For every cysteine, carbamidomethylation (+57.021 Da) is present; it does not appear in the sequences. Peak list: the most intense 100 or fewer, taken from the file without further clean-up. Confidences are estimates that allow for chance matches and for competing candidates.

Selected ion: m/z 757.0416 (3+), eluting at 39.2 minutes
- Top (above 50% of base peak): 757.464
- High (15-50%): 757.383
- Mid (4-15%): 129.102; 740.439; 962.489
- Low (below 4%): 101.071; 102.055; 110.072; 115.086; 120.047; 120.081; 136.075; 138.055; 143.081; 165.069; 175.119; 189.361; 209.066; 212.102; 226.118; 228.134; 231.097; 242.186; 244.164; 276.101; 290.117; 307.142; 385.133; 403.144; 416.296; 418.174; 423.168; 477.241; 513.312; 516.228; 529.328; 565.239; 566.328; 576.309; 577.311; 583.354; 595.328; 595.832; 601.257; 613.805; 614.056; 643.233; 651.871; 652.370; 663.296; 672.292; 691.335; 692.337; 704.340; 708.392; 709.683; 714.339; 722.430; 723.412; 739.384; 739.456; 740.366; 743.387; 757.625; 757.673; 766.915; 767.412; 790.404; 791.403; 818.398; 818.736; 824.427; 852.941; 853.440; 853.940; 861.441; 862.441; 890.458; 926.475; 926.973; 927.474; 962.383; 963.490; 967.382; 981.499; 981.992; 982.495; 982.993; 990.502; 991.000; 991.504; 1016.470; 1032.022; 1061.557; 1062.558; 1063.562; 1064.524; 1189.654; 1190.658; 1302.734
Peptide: AAM[Oxidation]QFGDTEIKVTAVDVSTNR
Confidence in the match: almost certain
Molecular formula: C95H157N27O35S
Error: -1.2 ppm
Cleavages seen: 16 of 20
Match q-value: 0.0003
Protein match: Heat shock 70 kDa protein 12B (HSPA12B, Q96MM6)
Residues: 655-675
Protein's organism: Homo sapiens
Order not fixed by the main ion series: T8-E9, S18-N20
Matched peaks: 101.07 is imm Q, 102.06 is imm E, 115.09 is a2, 120.08 is imm F, 143.08 is b2, 175.12 is y1, 226.12 is b3-64, 231.10 is int. TE, 242.19 is int. IK, 276.10 is int. M[Oxidation]Q, 290.12 is b3, 403.14 is int. GDTE, 418.17 is b4, 423.17 is int. M[Oxidation]QF, 477.24 is y4, 565.24 is b5, 576.31 is y5, 577.31 is y5+i, 595.33 is y11^2, 595.83 is y11^2+i, 651.87 is y12^2, 652.37 is y12^2+i, 691.34 is y6, 692.34 is y6+i, 709.68 is y19^3, 740.37 is b14^2, 766.92 is y14^2, 767.41 is y14^2+i, 790.40 is y7, 791.40 is y7+i, 824.43 is y15^2, 852.94 is y16^2, 853.44 is y16^2+i, 853.94 is y16^2+2i, 861.44 is y8, 862.44 is y8+i, 926.48 is y17^2, 926.97 is y17^2+i, 927.47 is y17^2+2i, 962.49 is y9, 963.49 is y9+i, 967.38 is b9, 981.50 is y18-18^2, 981.99 is y18-18^2+i, 982.50 is y18-18^2+2i, 982.99 is y18-18^2+3i, 990.50 is y18^2, 991.00 is y18^2+i, 991.50 is y18^2+2i, 1016.47 is b10-64, 1061.56 is y10, 1062.56 is y10+i, 1063.56 is y10+2i, 1189.65 is y11, 1190.66 is y11+i, 1302.73 is y12

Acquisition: This one is from Homo sapiens. Sample conditions: material: right atrium biopsy; clinical group: mitral valve regurgitation; fraction: 7. enzyme=trypsin. Acquired on Q Exactive with HCD.